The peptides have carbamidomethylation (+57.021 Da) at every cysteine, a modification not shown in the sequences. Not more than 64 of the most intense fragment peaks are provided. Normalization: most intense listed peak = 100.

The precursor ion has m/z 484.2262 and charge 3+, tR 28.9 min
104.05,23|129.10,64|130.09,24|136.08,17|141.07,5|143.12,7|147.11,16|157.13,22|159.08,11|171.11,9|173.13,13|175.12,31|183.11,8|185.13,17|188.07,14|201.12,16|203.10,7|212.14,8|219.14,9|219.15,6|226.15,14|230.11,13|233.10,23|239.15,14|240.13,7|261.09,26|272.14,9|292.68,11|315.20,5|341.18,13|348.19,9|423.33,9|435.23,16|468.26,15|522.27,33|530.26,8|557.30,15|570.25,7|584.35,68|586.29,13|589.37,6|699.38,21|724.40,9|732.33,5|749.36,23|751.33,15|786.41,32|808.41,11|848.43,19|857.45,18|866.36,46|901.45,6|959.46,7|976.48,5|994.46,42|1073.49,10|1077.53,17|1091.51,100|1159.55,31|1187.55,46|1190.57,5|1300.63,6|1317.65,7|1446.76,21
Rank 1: MEVPKDNDSPYR, 0.99
Formula: C61H95N17O22S
Calculated mass: 1449.6558 Da
Precursor mass error: +0.6 ppm
Share of listed intensity explained: 35%
Cleavages seen: 8 of 11
Protein: Geranylgeranyl diphosphate reductase, chloroplastic (LOC112295439, A9U1T8)
Position in protein: 231-242
Precursor neutral mass: 1449.657 Da
Order taken from the database: M1-E2, N7-D8, P10-Y11
Annotation:
104.05,23 <immonium M>|129.10,64 <unknown>|130.09,24 <unknown>|136.08,17 <immonium Y>|141.07,5 <unknown>|143.12,7 <unknown>|147.11,16 <unknown>|157.13,22 <unknown>|159.08,11 <unknown>|171.11,9 <unknown>|173.13,13 <unknown>|175.12,31 <y1>|183.11,8 <unknown>|185.13,17 <unknown>|188.07,14 <unknown>|201.12,16 <unknown>|203.10,7 <unknown>|212.14,8 <unknown>|219.14,9 <unknown>|219.15,6 <unknown>|226.15,14 <unknown>|230.11,13 <unknown>|233.10,23 <a2>|239.15,14 <unknown>|240.13,7 <unknown>|261.09,26 <b2>|272.14,9 <unknown>|292.68,11 <unknown>|315.20,5 <unknown>|341.18,13 <int(PKD)>|348.19,9 <unknown>|423.33,9 <unknown>|435.23,16 <y3>|468.26,15 <unknown>|522.27,33 <y4>|530.26,8 <unknown>|557.30,15 <unknown>|570.25,7 <int(PKDND)>|584.35,68 <unknown>|586.29,13 <unknown>|589.37,6 <unknown>|699.38,21 <unknown>|724.40,9 <unknown>|732.33,5 <unknown>|749.36,23 <unknown>|751.33,15 <y6>|786.41,32 <unknown>|808.41,11 <unknown>|848.43,19 <unknown>|857.45,18 <unknown>|866.36,46 <y7>|901.45,6 <unknown>|959.46,7 <unknown>|976.48,5 <unknown>|994.46,42 <y8>|1073.49,10 <y9-H2O>|1077.53,17 <unknown>|1091.51,100 <y9>|1159.55,31 <unknown>|1187.55,46 <unknown>|1190.57,5 <y10>|1300.63,6 <unknown>|1317.65,7 <unknown>|1446.76,21 <unknown>
Probable second peptide in the scan: IGTVTQVYTHNSK (3+), giving y1 147.11, b2 171.11, y3 348.19, y5 586.29, y6 749.36, y7 848.43, y8 976.48, y9 1077.53

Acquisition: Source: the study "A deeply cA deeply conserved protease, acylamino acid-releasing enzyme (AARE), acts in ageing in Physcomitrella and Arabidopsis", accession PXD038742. The digestion used trypsin. Mass spectrometer used: Q Exactive.